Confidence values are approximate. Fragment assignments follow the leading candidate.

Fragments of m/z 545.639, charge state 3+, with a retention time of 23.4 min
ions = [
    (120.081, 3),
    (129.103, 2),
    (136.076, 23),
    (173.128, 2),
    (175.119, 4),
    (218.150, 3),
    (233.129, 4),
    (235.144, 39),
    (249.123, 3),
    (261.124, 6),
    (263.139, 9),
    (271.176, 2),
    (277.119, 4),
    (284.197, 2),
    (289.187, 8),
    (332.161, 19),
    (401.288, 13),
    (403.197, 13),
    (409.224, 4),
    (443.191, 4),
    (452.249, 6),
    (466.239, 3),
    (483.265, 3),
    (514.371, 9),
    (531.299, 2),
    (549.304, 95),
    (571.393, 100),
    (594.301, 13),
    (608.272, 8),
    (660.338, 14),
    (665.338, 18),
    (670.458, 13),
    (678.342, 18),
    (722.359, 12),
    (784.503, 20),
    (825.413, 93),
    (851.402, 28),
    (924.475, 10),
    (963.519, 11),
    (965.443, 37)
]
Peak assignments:
m/z 571.393: y5
m/z 965.443: b10
m/z 851.402: b9
m/z 784.503: y7
m/z 665.338: b7
m/z 670.458: y6
m/z 594.301: b6
m/z 401.288: y3
m/z 722.359: b8
m/z 514.371: y4
m/z 175.119: y1
m/z 409.224: b4
m/z 466.239: b5
m/z 271.176: y2-NH3
m/z 173.128: a2
m/z 284.197: int. GLL
Match: SLAHGQAGENVGLLIR
Confidence: 0.99
Formula: C70H119N23O22
Monoisotopic mass: 1633.8900 Da
Intensity explained: 41%
Bonds covered: 11 of 15
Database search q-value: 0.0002
Source protein: Elongation factor Tu (PPAR00522_LOCUS2079, A0A7S0UPJ5)
Residues whose order the peaks leave open: S1-H4
Another precursor seems to contribute: YVFEPYAAK [z=2] - y2 218.150, b2 263.139, y3 289.187, y4 452.249, y5 549.304, y6 678.342, y7 825.413

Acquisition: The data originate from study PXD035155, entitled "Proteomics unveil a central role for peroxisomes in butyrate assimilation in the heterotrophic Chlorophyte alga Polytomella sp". The biological source of the sample is Polytomella sp. SAG 198.80. Recorded for this sample: strain: SAG 198.80; material: cells; medium: HAP medium with acetate (1 gC/L); time: exponential growth phase. Proteins were digested with trypsin. Mass spectrometer: Q Exactive HF.